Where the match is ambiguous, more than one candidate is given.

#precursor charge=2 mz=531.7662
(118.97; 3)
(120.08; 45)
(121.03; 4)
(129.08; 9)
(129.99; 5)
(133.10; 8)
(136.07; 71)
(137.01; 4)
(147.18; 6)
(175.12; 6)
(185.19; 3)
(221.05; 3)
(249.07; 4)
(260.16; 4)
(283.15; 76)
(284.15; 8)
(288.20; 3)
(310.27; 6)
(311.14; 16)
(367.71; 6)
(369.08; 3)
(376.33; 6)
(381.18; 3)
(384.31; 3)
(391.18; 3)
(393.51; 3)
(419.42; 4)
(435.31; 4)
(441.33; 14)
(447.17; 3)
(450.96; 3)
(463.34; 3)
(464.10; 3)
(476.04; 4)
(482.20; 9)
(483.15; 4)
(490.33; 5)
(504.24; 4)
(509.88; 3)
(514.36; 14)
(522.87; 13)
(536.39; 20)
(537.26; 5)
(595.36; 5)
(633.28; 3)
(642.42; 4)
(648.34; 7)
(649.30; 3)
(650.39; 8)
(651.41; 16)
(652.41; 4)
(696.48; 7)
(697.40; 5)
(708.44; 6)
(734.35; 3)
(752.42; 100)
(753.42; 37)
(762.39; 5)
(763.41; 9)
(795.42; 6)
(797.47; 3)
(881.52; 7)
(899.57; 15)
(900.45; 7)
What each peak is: 175.12 (y1 +R), 288.20 (y2 +L), 435.31 (y3 +F), 536.39 (y4 +T), 651.41 (y5 +D), 752.42 (y6 +T), 899.57 (y7 +F), 311.14 (b2 +YF), 734.35 (y6-H2O), 881.52 (y7-H2O), 441.33 (y7-H2O++), 283.15 (a2), 384.31 (a3), 522.87 (precursor-H2O++), 120.08 (imm F), 537.26 (y4 isotope), 652.41 (y5 isotope), 753.42 (y6 isotope), 900.45 (y7 isotope)
Best candidate: YFTDTFLR
ID confidence: almost certain, 99%
Chemical formula: C51H71N11O14
Precursor mass error: -0.3 ppm
Measured neutral mass: 1061.518 Da

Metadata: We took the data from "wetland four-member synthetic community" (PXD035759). Experimental condition: organism: Ruminiclostridium cellulolyticum + Desulfovibrio vulgaris + Methanospirillum hungatei + Methanosaeta concilii; strain: H10 + Hildenborough + JF-1 + GP6; material: cells (quad-culture cell pellet); medium: modified VM medium with 10 g/L cellulose. Digestion was done with trypsin. Peptides were fragmented with HCD and the spectra were recorded on LTQ Orbitrap Elite. Fragment m/z values are accurate only to about 0.5.